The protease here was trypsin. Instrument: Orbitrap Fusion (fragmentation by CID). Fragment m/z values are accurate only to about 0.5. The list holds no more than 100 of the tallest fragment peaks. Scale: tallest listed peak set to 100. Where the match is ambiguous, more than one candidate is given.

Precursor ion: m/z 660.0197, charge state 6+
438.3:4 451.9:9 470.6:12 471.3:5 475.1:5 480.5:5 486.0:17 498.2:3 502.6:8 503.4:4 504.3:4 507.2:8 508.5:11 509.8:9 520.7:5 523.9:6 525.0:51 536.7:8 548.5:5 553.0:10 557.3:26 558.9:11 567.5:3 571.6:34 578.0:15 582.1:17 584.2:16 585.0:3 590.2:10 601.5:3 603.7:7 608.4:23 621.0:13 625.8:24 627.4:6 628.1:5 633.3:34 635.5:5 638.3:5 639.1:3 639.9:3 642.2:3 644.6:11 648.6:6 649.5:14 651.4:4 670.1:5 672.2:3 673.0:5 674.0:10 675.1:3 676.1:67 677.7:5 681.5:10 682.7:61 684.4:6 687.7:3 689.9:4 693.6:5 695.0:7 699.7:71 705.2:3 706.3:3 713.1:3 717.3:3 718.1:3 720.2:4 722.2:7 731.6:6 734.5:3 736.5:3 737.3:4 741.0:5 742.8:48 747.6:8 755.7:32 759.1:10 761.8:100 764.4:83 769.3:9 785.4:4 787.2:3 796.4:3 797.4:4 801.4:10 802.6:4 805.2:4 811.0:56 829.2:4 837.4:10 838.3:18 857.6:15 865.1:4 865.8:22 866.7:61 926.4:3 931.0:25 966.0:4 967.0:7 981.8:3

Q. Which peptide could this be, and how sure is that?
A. [+229.1629]-GNK[+229.1629]PDFHLAMPTEQAEGFYNSFLEQLRK[+229.1629] - 0.95

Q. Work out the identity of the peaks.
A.
451.9 y5^2
486.0 b5^2
508.5 y6^2
582.1 y7^2
644.6 y14^3
676.1 b14^3
682.7 y9^2
699.7 b15^3
761.8 b17^3

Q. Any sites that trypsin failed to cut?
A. The chain stayed uncut after R27, which makes 1.

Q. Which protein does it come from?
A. D-aminoacyl-tRNA deacylase 1 (DTD1, Q8TEA8), residues 88 to 115.

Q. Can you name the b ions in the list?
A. b5, b14, b15 and b17.